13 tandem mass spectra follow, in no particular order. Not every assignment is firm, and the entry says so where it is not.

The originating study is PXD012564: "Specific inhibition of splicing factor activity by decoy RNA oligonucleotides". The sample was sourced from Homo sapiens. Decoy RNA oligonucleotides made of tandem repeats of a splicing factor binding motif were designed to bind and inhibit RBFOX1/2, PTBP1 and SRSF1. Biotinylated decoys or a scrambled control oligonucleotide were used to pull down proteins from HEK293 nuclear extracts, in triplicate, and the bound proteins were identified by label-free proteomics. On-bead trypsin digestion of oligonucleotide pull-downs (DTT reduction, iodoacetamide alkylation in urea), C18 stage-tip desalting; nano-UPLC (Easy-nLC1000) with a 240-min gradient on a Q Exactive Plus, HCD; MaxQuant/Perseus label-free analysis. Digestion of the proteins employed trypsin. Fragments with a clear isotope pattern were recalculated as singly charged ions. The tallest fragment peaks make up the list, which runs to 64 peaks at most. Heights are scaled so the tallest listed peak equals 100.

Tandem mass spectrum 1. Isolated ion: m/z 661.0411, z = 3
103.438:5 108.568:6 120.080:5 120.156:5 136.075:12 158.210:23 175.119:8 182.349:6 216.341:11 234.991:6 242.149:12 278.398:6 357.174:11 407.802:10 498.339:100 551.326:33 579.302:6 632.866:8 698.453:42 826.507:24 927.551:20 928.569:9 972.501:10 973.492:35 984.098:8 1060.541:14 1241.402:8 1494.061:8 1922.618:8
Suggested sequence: LQDALASNAGLTQSIPILR, strong
PTMs: none; From protein: Protein PRRC2B (PRRC2B, Q5JSZ5); Species: Homo sapiens; Residues the ladder does not order: L1-Q2, A4-L11, S14-I15, P16-L18
Marked peaks: 175.119 is y1, 242.149 is b2, 357.174 is b3, 498.339 is y4, 632.866 is y12-H2O++, 698.453 is y6, 826.507 is y7, 927.551 is y8

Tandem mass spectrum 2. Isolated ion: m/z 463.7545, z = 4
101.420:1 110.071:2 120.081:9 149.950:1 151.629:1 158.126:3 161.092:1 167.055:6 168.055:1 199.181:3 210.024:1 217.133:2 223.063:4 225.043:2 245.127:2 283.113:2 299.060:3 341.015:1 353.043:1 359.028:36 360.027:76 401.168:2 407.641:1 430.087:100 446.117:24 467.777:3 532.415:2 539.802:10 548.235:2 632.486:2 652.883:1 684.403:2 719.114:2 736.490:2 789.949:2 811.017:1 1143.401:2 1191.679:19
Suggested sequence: TSDPFILSGHILSVHTK, strong
PTMs: none; From protein: Zinc finger protein 711 (ZNF711, Q9Y462); Species: Homo sapiens; Residues the ladder does not order: T1-P4, S8-G9, H10-I11, L12-K17
Marked peaks: 110.071 is immonium H, 120.081 is immonium F, 161.092 is a2, 401.168 is b4, 467.777 is y8++, 539.802 is y10++, 548.235 is b5, 652.883 is y12++, 684.403 is y6, 1191.679 is y11

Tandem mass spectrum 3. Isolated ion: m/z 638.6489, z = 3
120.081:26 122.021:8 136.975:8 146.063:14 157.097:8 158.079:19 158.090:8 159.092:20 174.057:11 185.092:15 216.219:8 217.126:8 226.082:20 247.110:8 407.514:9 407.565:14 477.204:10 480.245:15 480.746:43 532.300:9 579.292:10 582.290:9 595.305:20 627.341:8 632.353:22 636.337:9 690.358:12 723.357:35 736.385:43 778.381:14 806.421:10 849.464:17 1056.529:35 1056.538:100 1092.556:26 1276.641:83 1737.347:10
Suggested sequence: (+42.01)-MENQVLTPHVYWAQR, strong
PTMs: acetylation on the N-terminus; From protein: Very-long-chain (3R)-3-hydroxyacyl-CoA dehydratase 3 (HACD3, Q9P035); Species: Homo sapiens; Residues the ladder does not order: N3-L6, H9-V10, Y11-R15
Marked peaks: 146.063 is a1, 158.090 is y1-NH3, 159.092 is immonium W, 174.057 is b1, 480.245 is y7++, 579.292 is y9++, 723.357 is y5, 806.421 is y13++, 1056.538 is y8

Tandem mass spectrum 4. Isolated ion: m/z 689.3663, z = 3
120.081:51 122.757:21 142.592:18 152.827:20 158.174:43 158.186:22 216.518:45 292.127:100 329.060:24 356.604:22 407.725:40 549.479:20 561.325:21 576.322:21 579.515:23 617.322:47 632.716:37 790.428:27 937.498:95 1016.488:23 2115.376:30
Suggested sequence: YQIPLSADQLFTQSVLDK, strong
PTMs: none; From protein: Probable helicase with zinc finger domain (HELZ, P42694); Species: Homo sapiens; Residues the ladder does not order: Y1-Q2, I3-Q9, T12-Q13, S14-K18
Marked peaks: 120.081 is immonium F, 292.127 is b2, 561.325 is y5, 790.428 is y7, 937.498 is y8, 1016.488 is b9

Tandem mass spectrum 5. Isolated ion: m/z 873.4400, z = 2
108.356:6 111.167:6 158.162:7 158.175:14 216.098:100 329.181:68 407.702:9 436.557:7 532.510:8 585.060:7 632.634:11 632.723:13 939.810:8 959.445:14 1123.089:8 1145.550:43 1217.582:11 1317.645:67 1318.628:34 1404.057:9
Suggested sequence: TNLVWDEVSGQWRR, weak
Marked peaks: 216.098 is b2, 329.181 is b3, 1318.628 is y10

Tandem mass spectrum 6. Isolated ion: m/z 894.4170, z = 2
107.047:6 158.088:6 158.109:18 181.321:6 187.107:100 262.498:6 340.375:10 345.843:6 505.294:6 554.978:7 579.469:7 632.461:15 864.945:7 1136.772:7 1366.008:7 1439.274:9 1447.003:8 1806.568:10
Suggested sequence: VSRDMSGTYRC(+57.02)QTAR, weak
Marked peaks: 187.107 is b2

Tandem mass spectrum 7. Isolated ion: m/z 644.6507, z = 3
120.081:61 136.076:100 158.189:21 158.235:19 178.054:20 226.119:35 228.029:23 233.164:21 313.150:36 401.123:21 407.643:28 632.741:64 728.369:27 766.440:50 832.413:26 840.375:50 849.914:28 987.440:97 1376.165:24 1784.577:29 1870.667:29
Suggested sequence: TTQIPQYLFEEGYTNK, weak
Marked peaks: 120.081 is immonium F, 136.076 is immonium Y, 226.119 is int. PQ, 313.150 is b3-H2O, 832.413 is b7, 840.375 is y7, 987.440 is y8

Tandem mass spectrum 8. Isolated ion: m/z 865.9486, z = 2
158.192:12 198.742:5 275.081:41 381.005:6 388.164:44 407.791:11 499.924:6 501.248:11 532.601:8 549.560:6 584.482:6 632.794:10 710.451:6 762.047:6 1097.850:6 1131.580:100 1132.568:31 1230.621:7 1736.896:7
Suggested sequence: NC(+57.02)IIVPNGDNVFAAVK, strong
PTMs: carbamidomethylation on C2; Residues the ladder does not order: N1-C2, P6-K16
Marked peaks: 275.081 is b2, 388.164 is b3, 501.248 is b4, 1131.580 is y11

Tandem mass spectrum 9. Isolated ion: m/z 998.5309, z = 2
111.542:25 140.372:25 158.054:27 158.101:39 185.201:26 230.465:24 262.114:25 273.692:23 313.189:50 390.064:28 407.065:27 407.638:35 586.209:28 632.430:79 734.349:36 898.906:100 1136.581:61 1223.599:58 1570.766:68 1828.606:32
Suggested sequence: IAQLFSISPC(+57.02)QISQIYK, strong
PTMs: carbamidomethylation on C10; From protein: Alpha-globin transcription factor CP2 (TFCP2, Q12800); Species: Homo sapiens; Residues the ladder does not order: I1-Q3, F5-I7, P9-K17
Marked peaks: 313.189 is b3, 1136.581 is y9, 1223.599 is y10, 1570.766 is y13

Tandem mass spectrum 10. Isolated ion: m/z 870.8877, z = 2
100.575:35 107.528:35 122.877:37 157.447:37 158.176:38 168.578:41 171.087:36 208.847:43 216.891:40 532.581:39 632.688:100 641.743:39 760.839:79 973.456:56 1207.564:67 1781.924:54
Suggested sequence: GYPSEFSTYLNFC(+57.02)R, weak
Marked peaks: 760.839 is y12++, 973.456 is y7, 1207.564 is y9

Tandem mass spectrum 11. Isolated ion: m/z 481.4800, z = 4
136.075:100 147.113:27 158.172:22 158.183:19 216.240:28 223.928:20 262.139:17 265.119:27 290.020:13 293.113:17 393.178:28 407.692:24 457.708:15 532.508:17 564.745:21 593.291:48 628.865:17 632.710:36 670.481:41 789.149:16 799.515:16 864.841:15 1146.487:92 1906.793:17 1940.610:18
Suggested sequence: EKEHYC(+57.02)LADLASLMDK, strong
PTMs: carbamidomethylation on C6; From protein: Small ribosomal subunit protein mS27 (MRPS27, Q92552); Species: Homo sapiens; Residues the ladder does not order: E1-D9, L10-A11, S12-L13
Marked peaks: 136.075 is immonium Y, 147.113 is y1, 262.139 is y2, 393.178 is y3, 564.745 is b9-H2O++, 593.291 is y5, 1146.487 is b9

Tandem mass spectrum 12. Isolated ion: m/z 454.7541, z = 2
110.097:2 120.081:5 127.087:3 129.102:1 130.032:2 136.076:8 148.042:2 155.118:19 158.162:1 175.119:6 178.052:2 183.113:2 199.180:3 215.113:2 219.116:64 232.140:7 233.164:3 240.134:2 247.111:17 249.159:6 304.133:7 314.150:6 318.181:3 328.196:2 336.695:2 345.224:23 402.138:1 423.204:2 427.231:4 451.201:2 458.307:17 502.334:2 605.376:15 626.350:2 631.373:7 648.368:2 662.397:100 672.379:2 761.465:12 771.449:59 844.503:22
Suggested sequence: M(+15.99)VGFIIGR, very strong
PTMs: oxidation on M1; Residues the ladder does not order: none
Marked peaks: 120.081 is immonium F, 175.119 is y1, 183.113 is b2-CH4SO, 215.113 is y2-NH3, 219.116 is a2, 232.140 is y2, 240.134 is b3-CH4SO, 247.111 is b2, 304.133 is b3, 318.181 is int. GFI, 328.196 is y3-NH3, 345.224 is y3, 423.204 is a4, 451.201 is b4, 458.307 is y4, 605.376 is y5, 662.397 is y6, 761.465 is y7

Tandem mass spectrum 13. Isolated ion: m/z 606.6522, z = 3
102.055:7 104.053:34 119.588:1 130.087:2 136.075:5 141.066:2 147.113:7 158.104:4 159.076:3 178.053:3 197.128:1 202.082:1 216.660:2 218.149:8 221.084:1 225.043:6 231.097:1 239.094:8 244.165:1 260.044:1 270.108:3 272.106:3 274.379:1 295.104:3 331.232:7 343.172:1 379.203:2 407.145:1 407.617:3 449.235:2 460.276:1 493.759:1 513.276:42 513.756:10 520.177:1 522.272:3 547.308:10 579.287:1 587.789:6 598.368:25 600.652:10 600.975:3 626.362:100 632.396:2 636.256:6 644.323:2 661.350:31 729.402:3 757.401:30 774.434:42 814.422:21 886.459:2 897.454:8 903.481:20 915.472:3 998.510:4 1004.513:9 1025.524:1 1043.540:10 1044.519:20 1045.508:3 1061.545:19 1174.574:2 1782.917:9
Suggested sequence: LQMAIEASAESLASLQR, weak
Marked peaks: 102.055 is immonium E, 104.053 is immonium M, 522.272 is y10-H2O++, 600.652 is precursor-H2O+++, 600.975 is precursor-NH3+++, 729.402 is a7, 757.401 is b7, 774.434 is y7, 886.459 is y8-NH3, 897.454 is b9-H2O, 903.481 is y8, 915.472 is b9, 1043.540 is y10-H2O, 1044.519 is b10, 1061.545 is y10